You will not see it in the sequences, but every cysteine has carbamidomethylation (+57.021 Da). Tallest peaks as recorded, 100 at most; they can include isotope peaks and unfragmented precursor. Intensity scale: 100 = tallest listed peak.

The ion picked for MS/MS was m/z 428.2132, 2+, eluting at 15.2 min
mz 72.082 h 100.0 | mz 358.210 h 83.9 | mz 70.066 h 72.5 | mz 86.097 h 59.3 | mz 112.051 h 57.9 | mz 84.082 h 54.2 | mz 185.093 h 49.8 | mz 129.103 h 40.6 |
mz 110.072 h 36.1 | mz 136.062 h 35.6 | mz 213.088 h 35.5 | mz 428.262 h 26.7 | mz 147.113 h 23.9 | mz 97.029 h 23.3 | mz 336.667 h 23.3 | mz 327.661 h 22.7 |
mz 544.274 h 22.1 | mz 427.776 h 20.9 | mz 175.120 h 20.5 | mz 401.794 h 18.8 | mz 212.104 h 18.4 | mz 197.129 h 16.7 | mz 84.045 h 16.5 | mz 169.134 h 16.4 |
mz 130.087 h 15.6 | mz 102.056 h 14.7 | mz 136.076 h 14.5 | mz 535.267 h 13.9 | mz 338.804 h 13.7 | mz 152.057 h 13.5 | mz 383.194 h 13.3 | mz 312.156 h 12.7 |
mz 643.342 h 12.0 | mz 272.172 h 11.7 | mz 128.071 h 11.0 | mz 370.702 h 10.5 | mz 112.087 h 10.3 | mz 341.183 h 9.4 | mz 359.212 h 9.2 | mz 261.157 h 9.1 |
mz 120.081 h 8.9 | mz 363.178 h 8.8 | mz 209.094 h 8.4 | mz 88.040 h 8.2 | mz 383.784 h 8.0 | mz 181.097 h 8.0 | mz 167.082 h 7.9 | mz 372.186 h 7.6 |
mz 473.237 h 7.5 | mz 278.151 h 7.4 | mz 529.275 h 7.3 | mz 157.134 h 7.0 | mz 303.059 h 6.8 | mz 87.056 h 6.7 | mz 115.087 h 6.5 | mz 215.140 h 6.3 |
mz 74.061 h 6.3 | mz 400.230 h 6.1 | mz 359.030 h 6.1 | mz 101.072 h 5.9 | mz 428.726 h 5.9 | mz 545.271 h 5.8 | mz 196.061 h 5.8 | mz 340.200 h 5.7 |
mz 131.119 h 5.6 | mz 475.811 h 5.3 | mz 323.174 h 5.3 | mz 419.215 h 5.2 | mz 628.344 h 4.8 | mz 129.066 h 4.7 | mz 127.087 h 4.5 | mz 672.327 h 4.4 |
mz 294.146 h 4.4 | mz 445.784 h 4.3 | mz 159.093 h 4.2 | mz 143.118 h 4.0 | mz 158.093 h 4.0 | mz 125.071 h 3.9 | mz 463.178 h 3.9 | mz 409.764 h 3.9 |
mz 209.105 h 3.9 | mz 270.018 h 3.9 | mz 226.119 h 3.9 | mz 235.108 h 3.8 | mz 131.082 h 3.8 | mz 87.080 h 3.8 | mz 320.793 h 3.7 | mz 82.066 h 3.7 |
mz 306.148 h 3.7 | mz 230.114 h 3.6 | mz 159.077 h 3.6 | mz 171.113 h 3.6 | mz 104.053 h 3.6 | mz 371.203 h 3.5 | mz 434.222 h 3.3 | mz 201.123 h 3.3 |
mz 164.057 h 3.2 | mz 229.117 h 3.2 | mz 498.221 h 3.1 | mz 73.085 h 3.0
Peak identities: y1 = 147.113, y2 = 261.157, y3 = 358.210, y4 = 473.237, y5 = 544.274, y6 = 643.342, y7++ = 370.702, b2 = 213.088, b3 = 312.156, b4 = 383.194, b5 = 498.221, y1-H2O = 129.103, y1-NH3 = 130.087, y3-H2O = 340.200, y3-NH3 = 341.183, b3-H2O = 294.146, a1 = 88.040, a2 = 185.093, immonium P = 70.066, immonium V = 72.082, immonium K-NH3 = 84.082, immonium N = 87.056, immonium V M+1 = 73.085, y3 M+1 = 359.212, y7++ M+1 = 371.203
Leading candidate: DPVADPNK (99%)
Formula: C36H58N10O14
Mass error: -1.8 ppm
Explained intensity: 44%
Cleavages seen: 7 of 7
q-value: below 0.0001
From protein: Nicotinamide phosphoribosyltransferase (NAMPT, P43490)
Species: Homo sapiens
Order taken from the database: none

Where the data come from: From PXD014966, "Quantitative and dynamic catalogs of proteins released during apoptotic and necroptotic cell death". This one is from Homo sapiens. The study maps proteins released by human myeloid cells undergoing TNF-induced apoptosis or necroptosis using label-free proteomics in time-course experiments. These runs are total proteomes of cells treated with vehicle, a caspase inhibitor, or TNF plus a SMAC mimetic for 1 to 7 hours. Conditions of this sample: time: 3 h; method: label-free. The proteins underwent trypsin digestion. Fragmentation | HCD.